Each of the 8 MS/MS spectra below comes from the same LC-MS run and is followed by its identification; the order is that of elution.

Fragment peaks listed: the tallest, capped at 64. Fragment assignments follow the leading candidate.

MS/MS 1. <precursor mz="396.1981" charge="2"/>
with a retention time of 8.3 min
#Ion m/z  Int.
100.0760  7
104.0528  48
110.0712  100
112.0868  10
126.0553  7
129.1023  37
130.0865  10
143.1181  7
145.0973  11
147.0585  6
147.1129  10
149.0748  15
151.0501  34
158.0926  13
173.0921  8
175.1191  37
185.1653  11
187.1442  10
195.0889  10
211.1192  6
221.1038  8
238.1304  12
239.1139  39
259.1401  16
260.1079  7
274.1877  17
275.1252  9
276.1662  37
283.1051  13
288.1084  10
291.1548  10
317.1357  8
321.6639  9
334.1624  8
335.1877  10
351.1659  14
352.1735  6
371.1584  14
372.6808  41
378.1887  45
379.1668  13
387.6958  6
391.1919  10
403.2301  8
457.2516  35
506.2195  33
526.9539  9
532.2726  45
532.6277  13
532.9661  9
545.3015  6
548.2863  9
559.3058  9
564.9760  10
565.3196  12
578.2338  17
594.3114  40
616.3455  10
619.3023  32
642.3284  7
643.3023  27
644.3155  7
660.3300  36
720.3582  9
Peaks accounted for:
  112.0868 imm. R-NH3
  145.0973 a2
  158.0926 y1-NH3
  173.0921 b2
  175.1191 y1
  259.1401 y2-NH3
  276.1662 y2
  391.1919 y3
  506.2195 y4
  619.3023 y5
  720.3582 y6
First choice: ATIDDTR
Confidence: 99%

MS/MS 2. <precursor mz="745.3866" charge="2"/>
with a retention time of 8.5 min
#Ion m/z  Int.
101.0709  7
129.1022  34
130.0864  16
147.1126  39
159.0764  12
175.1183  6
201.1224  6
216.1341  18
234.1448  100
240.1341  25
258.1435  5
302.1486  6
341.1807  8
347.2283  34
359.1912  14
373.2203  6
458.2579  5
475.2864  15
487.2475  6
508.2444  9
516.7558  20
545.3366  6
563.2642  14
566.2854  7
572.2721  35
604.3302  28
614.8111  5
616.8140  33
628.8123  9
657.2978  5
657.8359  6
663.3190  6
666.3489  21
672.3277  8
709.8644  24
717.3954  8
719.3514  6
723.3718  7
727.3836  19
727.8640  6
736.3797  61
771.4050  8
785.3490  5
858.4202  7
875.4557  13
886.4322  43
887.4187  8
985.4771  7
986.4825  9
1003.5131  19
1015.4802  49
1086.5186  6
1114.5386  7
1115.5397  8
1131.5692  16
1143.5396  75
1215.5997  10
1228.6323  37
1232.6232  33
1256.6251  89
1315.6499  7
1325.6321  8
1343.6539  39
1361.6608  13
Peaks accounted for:
  101.0709 imm. Q
  129.1022 y1-H2O
  130.0864 y1-NH3
  147.1126 y1
  159.0764 b2
  201.1224 VT internal
  216.1341 y2-H2O
  234.1448 y2
  240.1341 b3-H2O
  258.1435 b3
  341.1807 b4-H2O
  347.2283 y3
  359.1912 b4
  458.2579 y4-NH3
  475.2864 y4
  487.2475 b5
  508.2444 b9^2+
  563.2642 b10-H2O^2+
  566.2854 y9^2+
  572.2721 b10^2+
  604.3302 y5
  616.8140 y10^2+
  628.8123 b11^2+
  657.8359 y11-NH3^2+
  663.3190 b12-H2O^2+
  666.3489 y11^2+
  672.3277 b12^2+
  709.8644 y12^2+
  719.3514 y6
  736.3797 precursor-H2O^2+
  771.4050 b7
  858.4202 y7-NH3
  875.4557 y7
  886.4322 b8
  986.4825 y8-NH3
  1003.5131 y8
  1015.4802 b9
  1114.5386 y9-NH3
  1115.5397 a10
  1131.5692 y9
  1143.5396 b10
  1215.5997 y10-NH3
  1228.6323 a11
  1232.6232 y10
  1256.6251 b11
  1315.6499 a12
  1325.6321 b12-H2O
  1343.6539 b12
First choice: ASVTQQRDEQLSK
Confidence: 99%

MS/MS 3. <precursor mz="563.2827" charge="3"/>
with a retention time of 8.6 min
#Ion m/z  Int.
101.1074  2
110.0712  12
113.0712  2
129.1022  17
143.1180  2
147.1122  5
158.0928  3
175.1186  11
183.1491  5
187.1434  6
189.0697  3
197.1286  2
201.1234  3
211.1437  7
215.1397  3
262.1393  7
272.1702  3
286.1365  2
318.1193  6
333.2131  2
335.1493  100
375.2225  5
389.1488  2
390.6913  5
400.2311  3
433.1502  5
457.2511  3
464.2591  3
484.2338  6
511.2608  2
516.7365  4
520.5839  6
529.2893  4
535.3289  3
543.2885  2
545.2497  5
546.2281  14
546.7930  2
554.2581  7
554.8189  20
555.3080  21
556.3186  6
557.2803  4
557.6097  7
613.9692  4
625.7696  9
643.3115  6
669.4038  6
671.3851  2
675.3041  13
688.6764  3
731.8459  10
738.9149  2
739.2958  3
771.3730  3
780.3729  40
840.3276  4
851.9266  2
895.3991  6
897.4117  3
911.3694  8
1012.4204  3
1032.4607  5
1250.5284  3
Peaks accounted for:
  101.1074 a1
  110.0712 imm. H
  158.0928 y1-NH3
  175.1186 y1
  211.1437 b4-NH3^2+
  272.1702 y2
  390.6913 y6^2+
  400.2311 y3
  511.2608 y4-H2O
  516.7365 y8^2+
  520.5839 y13^3+
  557.2803 precursor-H2O^3+
  557.6097 precursor-NH3^3+
  625.7696 y10^2+
  643.3115 y5
  675.3041 y11^2+
  731.8459 y12^2+
  771.3730 y13-H2O^2+
  780.3729 y6
  895.3991 y7
  1032.4607 y8
  1250.5284 y10
First choice: KPLVSMHDHNEQPR
Confidence: 99%

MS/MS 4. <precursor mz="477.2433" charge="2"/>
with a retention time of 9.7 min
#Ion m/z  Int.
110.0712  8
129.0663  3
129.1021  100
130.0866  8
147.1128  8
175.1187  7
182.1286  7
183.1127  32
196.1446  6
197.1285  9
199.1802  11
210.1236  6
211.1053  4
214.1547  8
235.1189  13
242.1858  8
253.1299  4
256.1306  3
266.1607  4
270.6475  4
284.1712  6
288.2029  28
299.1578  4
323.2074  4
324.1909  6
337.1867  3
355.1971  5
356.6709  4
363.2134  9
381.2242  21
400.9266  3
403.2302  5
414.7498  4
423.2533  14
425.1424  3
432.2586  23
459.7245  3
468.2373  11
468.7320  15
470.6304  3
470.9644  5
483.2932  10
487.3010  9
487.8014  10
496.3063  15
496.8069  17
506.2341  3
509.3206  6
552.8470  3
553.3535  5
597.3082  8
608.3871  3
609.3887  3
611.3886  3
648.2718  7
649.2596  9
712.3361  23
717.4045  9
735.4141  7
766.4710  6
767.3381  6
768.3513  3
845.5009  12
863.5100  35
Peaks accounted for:
  110.0712 imm. H
  175.1187 y1
  214.1547 a2
  270.6475 y4^2+
  288.2029 y2
  299.1578 y5^2+
  356.6709 y6^2+
  403.2302 y3
  425.1424 DGHD internal
  468.2373 precursor-H2O^2+
  468.7320 precursor-NH3^2+
  597.3082 y5
  648.2718 b6-H2O
  649.2596 b6-NH3
  712.3361 y6
First choice: QIDGHDIR
Confidence: 99%

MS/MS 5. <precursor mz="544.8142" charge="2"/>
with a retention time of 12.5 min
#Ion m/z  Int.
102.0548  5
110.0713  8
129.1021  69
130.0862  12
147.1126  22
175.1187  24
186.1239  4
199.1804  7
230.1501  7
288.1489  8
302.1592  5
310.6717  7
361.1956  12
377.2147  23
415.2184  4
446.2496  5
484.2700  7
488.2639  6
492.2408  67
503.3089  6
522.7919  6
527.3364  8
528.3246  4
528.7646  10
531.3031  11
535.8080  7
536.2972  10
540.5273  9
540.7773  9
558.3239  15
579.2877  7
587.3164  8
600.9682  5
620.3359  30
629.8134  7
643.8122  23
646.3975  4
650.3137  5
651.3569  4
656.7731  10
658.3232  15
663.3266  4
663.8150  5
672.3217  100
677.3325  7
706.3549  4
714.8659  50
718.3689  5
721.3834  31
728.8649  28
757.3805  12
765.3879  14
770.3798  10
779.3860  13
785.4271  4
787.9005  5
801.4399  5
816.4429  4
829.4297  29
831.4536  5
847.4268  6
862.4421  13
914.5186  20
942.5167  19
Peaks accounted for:
  129.1021 y1-H2O
  130.0862 y1-NH3
  147.1126 y1
  415.2184 b8^2+
  503.3089 a4
  531.3031 b4
  535.8080 precursor-H2O^2+
  536.2972 precursor-NH3^2+
  558.3239 y6
  801.4399 a8
  829.4297 b8
  914.5186 a9
  942.5167 b9
First choice: FRQVPGSGLK
Confidence: 90%
Another precursor seems to contribute: RMPVTAERDTEGITKDTTR [z=4] - y1 175.1187, b2 288.1489, y3 377.2147, b4 484.2700, y4 492.2408, y5 620.3359, y6 721.3834

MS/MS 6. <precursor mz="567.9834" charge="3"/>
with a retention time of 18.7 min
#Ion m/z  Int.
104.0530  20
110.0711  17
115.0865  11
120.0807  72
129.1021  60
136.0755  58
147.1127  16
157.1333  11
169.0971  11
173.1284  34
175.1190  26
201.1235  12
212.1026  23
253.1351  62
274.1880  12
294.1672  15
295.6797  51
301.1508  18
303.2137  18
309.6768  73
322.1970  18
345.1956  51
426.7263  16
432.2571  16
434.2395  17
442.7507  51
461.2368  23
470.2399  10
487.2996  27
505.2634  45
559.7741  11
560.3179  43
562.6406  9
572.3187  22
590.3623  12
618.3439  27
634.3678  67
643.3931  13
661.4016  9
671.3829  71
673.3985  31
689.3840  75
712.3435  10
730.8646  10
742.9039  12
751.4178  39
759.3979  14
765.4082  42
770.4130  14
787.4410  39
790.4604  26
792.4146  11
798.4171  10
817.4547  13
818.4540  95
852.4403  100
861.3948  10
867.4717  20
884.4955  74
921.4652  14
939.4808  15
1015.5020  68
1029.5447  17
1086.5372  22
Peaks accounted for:
  120.0807 imm. F
  173.1284 a2
  175.1190 y1
  201.1235 b2
  303.2137 y2
  432.2571 y3
  434.2395 y7-NH3^2+
  442.7507 y7^2+
  560.3179 y4
  572.3187 b5
  643.3931 a6
  671.3829 b6
  673.3985 y5
  742.9039 y12-NH3^2+
  751.4178 y12^2+
  770.4130 y6-NH3
  787.4410 y6
  790.4604 a7
  818.4540 b7
  867.4717 y7-NH3
  884.4955 y7
  1029.5447 b9
First choice: TVNRTVFPNLQEKR
Confidence: 99%
Another precursor seems to contribute: RHPNIAYSMFSRPK [z=3] - y1 147.1127, b2 294.1672, y4 487.2996, b4 505.2634, b5 618.3439, y5 634.3678, b6 689.3840, y6 765.4082, y7 852.4403, b8 939.4808, y8 1015.5020, y9 1086.5372

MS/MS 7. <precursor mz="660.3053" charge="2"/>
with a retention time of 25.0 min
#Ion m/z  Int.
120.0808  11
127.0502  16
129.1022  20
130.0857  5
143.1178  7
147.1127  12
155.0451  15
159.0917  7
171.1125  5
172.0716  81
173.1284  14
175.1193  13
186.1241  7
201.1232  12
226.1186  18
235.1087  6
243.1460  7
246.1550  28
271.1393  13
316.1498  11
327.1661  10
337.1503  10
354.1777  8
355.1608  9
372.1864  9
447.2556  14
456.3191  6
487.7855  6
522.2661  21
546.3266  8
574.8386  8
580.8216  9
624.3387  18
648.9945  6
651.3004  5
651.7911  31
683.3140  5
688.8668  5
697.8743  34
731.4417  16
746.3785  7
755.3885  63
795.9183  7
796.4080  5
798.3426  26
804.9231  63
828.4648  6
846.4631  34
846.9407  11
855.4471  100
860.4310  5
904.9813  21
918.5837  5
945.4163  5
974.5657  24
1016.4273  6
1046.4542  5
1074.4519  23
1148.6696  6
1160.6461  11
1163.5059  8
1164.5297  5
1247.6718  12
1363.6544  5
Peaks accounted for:
  120.0808 imm. F
  175.1193 y1
  246.1550 y2
  522.2661 y4
  651.3004 precursor-H2O^2+
  651.7911 precursor-NH3^2+
  683.3140 b5
  798.3426 b6
  945.4163 b7
  1016.4273 y8
  1046.4542 a8
  1074.4519 b8
  1163.5059 y9
First choice: RFSYEDFEAR
Confidence: 99%
Another precursor seems to contribute: GNVTVDFSWKDGKVSNVK [z=3] - y1 147.1127, b2 172.0716, b3 271.1393, b4 372.1864, y4 447.2556, y5 546.3266, y7 731.4417, y8 846.4631, y9 974.5657, y10 1160.6461, y11 1247.6718

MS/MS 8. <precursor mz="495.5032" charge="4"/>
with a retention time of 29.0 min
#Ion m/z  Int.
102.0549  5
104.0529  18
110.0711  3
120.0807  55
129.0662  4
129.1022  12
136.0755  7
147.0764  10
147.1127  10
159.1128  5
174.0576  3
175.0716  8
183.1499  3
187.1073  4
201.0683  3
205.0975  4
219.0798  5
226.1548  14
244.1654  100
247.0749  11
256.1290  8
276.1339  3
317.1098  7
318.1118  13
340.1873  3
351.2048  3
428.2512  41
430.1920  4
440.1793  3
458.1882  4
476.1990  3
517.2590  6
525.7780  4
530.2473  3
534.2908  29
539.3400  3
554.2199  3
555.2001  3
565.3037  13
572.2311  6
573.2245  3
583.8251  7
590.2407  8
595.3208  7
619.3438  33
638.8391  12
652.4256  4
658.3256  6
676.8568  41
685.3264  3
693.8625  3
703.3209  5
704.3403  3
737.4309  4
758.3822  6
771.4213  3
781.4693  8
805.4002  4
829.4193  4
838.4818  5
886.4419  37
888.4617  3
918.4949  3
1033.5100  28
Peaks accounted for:
  110.0711 imm. H
  120.0807 imm. F
  129.1022 y1-H2O
  136.0755 imm. Y
  147.0764 a2
  147.1127 y1
  175.0716 b2
  226.1548 y2-H2O
  244.1654 y2
  256.1290 b3-H2O
  276.1339 FGA internal
  317.1098 SDN internal
  430.1920 SDNL internal
  458.1882 b5-H2O
  476.1990 b5
  565.3037 y10^2+
  572.2311 b6-H2O
  590.2407 b6
  638.8391 y11^2+
  703.3209 b7
  737.4309 y6
  838.4818 y7
First choice: SSVSDNLFGAYTHKLDPK
Confidence: 99%

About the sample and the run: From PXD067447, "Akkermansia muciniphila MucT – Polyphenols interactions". Organism(s): Akkermansia muciniphila ATCC BAA-835. Conditions of this sample: strain: MucT (ATCC BAA-835); material: cells; medium: basal medium; treatment: vehicle control; time: 12 h. Proteolytic enzyme: trypsin. The instrument in this experiment was Orbitrap Exploris 480; ions were fragmented by HCD.